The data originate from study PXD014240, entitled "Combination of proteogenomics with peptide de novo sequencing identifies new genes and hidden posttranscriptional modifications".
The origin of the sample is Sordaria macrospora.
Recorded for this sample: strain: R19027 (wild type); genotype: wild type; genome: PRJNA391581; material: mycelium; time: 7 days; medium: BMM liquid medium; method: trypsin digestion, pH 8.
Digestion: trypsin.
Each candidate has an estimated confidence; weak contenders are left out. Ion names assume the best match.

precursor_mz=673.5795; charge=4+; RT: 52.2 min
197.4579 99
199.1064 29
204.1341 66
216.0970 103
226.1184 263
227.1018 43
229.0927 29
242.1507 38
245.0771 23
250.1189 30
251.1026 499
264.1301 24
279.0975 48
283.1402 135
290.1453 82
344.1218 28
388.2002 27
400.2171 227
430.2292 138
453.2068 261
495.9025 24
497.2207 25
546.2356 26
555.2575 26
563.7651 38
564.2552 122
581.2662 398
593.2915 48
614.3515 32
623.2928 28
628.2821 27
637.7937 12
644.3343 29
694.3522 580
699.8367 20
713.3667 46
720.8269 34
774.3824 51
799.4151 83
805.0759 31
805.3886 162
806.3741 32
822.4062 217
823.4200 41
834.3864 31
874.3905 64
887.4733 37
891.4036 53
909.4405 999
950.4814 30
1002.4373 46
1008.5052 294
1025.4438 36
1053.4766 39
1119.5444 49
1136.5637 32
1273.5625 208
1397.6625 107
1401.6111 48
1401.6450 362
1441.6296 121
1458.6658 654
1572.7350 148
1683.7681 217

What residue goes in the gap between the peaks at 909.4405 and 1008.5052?
Gap of 99.0647 observed, consistent with residue mass 99.0684 for valine (V).

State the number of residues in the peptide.
23 residues in total.

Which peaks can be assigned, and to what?
216.0970 -> internal SQ | 226.1184 -> internal PQ | 242.1507 -> internal QL | 245.0771 -> internal DE | 251.1026 -> internal YD-CO | 279.0975 -> internal YD | 283.1402 -> internal QGP | 290.1453 -> y2 | 400.2171 -> b4 | 453.2068 -> y3 | 563.7651 -> b10^2+ | 581.2662 -> y4 | 628.2821 -> b11-H2O^2+ | 644.3343 -> b6 | 694.3522 -> y5 | 720.8269 -> b13-H2O^2+ | 774.3824 -> y13-H2O^2+ | 805.3886 -> y6-NH3 | 822.4062 -> y6 | 909.4405 -> y7 | 1008.5052 -> y8 | 1119.5444 -> y9-NH3 | 1136.5637 -> y9 | 1273.5625 -> b11 | 1401.6450 -> b12 | 1441.6296 -> b13-NH3 | 1458.6658 -> b13 | 1683.7681 -> b15

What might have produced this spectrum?
KVGDPFHDETFQGPQVSQLQYDR
Probability correct: 90%
Close rivals: none

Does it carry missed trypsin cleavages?
The sequence shows 1: after K1.